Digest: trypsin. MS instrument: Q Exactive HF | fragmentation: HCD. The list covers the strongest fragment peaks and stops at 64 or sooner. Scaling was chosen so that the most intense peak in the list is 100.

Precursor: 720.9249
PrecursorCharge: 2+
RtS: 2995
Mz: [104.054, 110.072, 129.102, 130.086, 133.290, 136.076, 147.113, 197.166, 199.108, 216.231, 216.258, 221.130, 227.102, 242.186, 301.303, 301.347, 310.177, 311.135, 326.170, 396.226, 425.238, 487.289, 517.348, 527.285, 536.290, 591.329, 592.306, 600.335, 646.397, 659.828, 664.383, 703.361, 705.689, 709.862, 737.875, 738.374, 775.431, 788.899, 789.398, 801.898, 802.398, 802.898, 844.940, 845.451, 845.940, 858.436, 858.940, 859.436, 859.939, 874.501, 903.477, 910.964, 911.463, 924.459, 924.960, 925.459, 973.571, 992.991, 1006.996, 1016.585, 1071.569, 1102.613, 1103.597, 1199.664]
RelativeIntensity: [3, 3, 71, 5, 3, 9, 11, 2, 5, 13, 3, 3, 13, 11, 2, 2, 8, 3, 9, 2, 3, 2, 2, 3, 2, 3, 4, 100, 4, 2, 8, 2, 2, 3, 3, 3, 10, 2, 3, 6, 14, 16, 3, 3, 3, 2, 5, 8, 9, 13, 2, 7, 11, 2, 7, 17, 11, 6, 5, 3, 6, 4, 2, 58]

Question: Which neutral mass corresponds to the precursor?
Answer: The neutral mass is 1439.835 Da, from (m/z − 1.00728) × 2.

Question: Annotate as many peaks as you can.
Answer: 147.113 y1, 517.348 y4, 646.397 y5, 775.431 y6, 874.501 y7, 973.571 y8, 487.289 y8^2, 1102.613 y9, 1199.664 y10, 600.335 y10^2, 664.383 y11^2, 242.186 b2, 129.102 y1-H2O, 130.086 y1-NH3, 591.329 y10-H2O^2, 199.108 internal PE-CO, 227.102 internal PE, 326.170 internal PEV, 425.238 internal PEVV

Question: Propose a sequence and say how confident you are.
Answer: LKPEVVEELTRK
ID confidence: 0.99

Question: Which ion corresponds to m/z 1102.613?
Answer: For m/z 1102.613, the assignment is y9: the last 9 residues (EVVEELTRK), charge 1+.

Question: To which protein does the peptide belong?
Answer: Neuronal calcium sensor 1 (Ncs1, Q8BNY6), residues 8 to 19.

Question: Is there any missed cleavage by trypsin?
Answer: The peptide has 1, after R11.